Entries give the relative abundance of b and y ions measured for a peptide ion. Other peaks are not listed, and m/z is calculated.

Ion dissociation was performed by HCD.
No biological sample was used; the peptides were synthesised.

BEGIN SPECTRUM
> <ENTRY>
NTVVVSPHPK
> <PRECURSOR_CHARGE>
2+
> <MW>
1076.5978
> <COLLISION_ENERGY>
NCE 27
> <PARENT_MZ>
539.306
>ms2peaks
[147.113,1%] y1
[216.098,45%] b2
[244.166,12%] y2
[315.166,36%] b3
[332.692,1%] y6++
[381.224,4%] y3
[382.227,3%] y7++
[414.235,21%] b4
[431.761,11%] y8++
[478.277,12%] y4
[482.285,5%] y9++
[513.303,4%] b5
[565.309,29%] y5
[600.335,1%] b6
[664.378,64%] y6
[763.446,100%] y7
[834.447,5%] b8
[862.515,49%] y8
[963.562,1%] y9
END SPECTRUM

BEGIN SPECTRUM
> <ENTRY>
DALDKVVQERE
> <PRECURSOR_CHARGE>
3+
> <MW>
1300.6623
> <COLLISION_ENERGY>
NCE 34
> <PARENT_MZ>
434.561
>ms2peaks
[148.060,7%] y1
[187.071,64%] b2
[281.135,1%] y4++
[300.155,5%] b3
[304.162,22%] y2
[330.669,2%] y5++
[380.203,1%] y6++
[415.182,9%] b4
[433.204,31%] y3
[444.251,51%] y7++
[501.764,51%] y8++
[558.306,32%] y9++
[561.263,69%] y4
[593.825,4%] y10++
[642.346,9%] b6
[660.331,100%] y5
[741.414,2%] b7
[759.400,63%] y6
[887.495,8%] y7
[1002.521,5%] y8
END SPECTRUM

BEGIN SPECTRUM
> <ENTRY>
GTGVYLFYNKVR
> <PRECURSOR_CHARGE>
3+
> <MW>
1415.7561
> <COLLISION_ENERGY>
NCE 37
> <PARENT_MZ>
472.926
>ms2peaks
[159.076,18%] b2
[175.119,24%] y1
[216.098,2%] b3
[258.666,1%] y4++
[274.187,8%] y2
[315.166,1%] b4
[340.198,10%] y5++
[402.282,12%] y3
[413.732,23%] y6++
[470.274,11%] y7++
[516.325,38%] y4
[551.806,7%] y8++
[601.340,2%] y9++
[679.389,70%] y5
[826.457,100%] y6
[939.541,34%] y7
[1102.604,13%] y8
END SPECTRUM

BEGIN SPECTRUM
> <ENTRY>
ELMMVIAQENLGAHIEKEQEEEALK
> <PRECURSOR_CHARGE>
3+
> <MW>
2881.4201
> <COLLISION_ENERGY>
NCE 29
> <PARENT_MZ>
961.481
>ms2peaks
[147.113,13%] y1
[243.134,42%] b2
[374.174,35%] b3
[505.215,18%] b4
[604.283,13%] b5
[717.367,12%] b6
[805.905,13%] y14++
[919.468,19%] y16++
[983.989,14%] y17++
[1048.019,26%] y18++
[1083.537,76%] y19++
[1140.079,100%] y20++
[1189.614,55%] y21++
[1255.134,31%] y22++
[1320.654,19%] y23++
END SPECTRUM

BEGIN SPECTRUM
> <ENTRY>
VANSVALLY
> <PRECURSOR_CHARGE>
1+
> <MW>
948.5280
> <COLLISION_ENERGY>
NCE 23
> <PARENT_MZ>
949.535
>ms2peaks
[171.113,1%] b2
[182.081,1%] y1
[285.156,4%] b3
[295.165,4%] y2
[372.188,11%] b4
[408.249,1%] y3
[471.256,27%] b5
[479.286,6%] y4
[542.293,45%] b6
[578.355,3%] y5
[655.377,90%] b7
[665.387,1%] y6
[768.461,100%] b8
[779.430,2%] y7
[850.467,1%] y8
END SPECTRUM

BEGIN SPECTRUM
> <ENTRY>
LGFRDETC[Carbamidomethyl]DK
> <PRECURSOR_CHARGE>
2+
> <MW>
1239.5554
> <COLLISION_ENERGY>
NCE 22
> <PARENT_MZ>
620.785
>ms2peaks
[147.113,100%] y1
[171.113,3%] b2
[262.140,31%] y2
[422.170,14%] y3
[474.282,7%] b4
[523.218,32%] y4
[535.732,8%] y8++
[547.732,20%] b9++
[564.243,18%] y9++
[652.261,28%] y5
[718.352,31%] b6
[767.288,7%] y6
[819.400,9%] b7
[979.430,17%] b8
[1094.457,70%] b9
END SPECTRUM

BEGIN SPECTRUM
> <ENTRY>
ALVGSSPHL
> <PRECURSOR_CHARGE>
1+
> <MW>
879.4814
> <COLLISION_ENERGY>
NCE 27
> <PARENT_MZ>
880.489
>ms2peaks
[185.128,1%] b2
[269.161,15%] y2
[366.214,100%] y3
[453.246,13%] y4
[515.282,3%] b6
[540.278,5%] y5
[597.299,22%] y6
[696.367,18%] y7
[749.394,23%] b8
END SPECTRUM

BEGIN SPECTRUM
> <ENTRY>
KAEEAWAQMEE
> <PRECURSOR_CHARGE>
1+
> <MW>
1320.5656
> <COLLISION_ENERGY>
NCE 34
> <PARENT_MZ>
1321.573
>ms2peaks
[200.139,20%] b2
[277.103,8%] y2
[329.182,38%] b3
[408.144,19%] y3
[458.225,52%] b4
[529.262,100%] b5
[536.202,20%] y4
[715.341,87%] b6
[786.378,90%] b7
[793.319,7%] y6
[914.437,38%] b8
[1174.520,7%] b10
END SPECTRUM

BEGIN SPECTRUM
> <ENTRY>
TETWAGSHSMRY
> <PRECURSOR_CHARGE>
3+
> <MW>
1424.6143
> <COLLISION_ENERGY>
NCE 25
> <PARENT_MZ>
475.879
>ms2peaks
[182.081,4%] y1
[231.098,29%] b2
[332.145,4%] b3
[338.182,1%] y2
[347.160,2%] y5++
[390.677,1%] y6++
[419.187,8%] y7++
[454.706,27%] y8++
[469.223,2%] y3
[547.745,26%] y9++
[556.255,8%] y4
[589.262,7%] b5
[598.269,100%] y10++
[662.791,9%] y11++
[693.314,4%] y5
[780.346,2%] y6
[837.367,11%] y7
[908.404,18%] y8
[1094.484,1%] y9
END SPECTRUM

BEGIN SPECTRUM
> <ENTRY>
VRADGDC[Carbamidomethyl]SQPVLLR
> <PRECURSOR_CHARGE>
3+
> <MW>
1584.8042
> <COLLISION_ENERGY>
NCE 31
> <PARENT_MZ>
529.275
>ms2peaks
[175.119,12%] y1
[256.177,1%] b2
[288.203,4%] y2
[299.208,15%] y5++
[307.648,7%] b6++
[327.214,1%] b3
[387.664,4%] b7++
[401.287,11%] y3
[431.180,1%] b8++
[442.241,9%] b4
[499.262,4%] b5
[500.355,9%] y4
[597.408,100%] y5
[614.289,26%] b6
[725.467,4%] y6
[774.320,10%] b7
[812.499,4%] y7
[861.352,6%] b8
[989.411,8%] b9
END SPECTRUM

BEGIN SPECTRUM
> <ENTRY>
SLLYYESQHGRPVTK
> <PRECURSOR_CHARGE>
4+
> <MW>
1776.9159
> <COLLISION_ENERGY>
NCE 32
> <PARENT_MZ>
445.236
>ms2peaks
[147.113,13%] y1
[201.123,40%] b2
[248.160,12%] y2
[314.207,4%] b3
[329.206,1%] y6++
[397.735,14%] y7++
[434.558,5%] y11+++
[444.282,10%] y4
[461.764,2%] y8++
[488.913,1%] y12+++
[505.281,37%] y9++
[569.802,56%] y10++
[600.383,2%] y5
[651.333,100%] y11++
[657.404,35%] y6
[732.865,34%] y12++
[794.463,28%] y7
[922.522,4%] y8
[1009.554,11%] y9
[1138.596,1%] y10
END SPECTRUM

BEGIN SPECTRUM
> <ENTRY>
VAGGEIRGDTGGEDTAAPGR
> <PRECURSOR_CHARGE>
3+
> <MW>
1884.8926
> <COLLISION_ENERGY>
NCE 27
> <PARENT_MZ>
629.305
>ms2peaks
[165.100,1%] y3++
[171.113,26%] b2
[175.119,1%] y1
[200.619,1%] y4++
[228.134,3%] b3
[232.140,1%] y2
[285.156,1%] b4
[286.661,2%] y6++
[329.193,15%] y3
[342.195,1%] b7++
[344.175,1%] y7++
[370.706,1%] b8++
[400.230,17%] y4
[414.198,2%] b5
[428.220,1%] b9++
[437.207,1%] y9++
[465.717,1%] y10++
[471.267,20%] y5
[478.743,1%] b10++
[507.254,1%] b11++
[516.241,1%] y11++
[527.282,1%] b6
[535.765,1%] b12++
[572.315,12%] y6
[573.755,1%] y12++
[600.286,3%] b13++
[657.800,6%] b14++
[680.316,3%] y14++
[683.383,1%] b7
[687.342,12%] y7
[708.323,5%] b15++
[736.858,7%] y15++
[743.842,1%] b16++
[779.361,1%] b17++
[801.379,3%] y16++
[816.385,1%] y8
[829.890,6%] y17++
[855.432,2%] b9
[858.401,100%] y18++
[873.406,2%] y9
[893.919,45%] y19++
[930.428,1%] y10
[956.480,2%] b10
[1013.501,2%] b11
[1031.475,1%] y11
[1070.522,2%] b12
[1199.565,3%] b13
END SPECTRUM

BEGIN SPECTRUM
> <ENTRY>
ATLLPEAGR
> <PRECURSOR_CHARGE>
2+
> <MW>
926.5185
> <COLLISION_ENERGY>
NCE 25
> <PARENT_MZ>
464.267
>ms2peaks
[173.092,6%] b2
[175.119,1%] y1
[232.140,1%] y2
[265.140,14%] y5++
[286.176,19%] b3
[303.178,3%] y3
[321.682,4%] y6++
[378.224,1%] y7++
[399.260,6%] b4
[428.748,1%] y8++
[432.220,1%] y4
[496.313,1%] b5
[529.273,100%] y5
[642.357,15%] y6
[755.441,12%] y7
[856.489,1%] y8
END SPECTRUM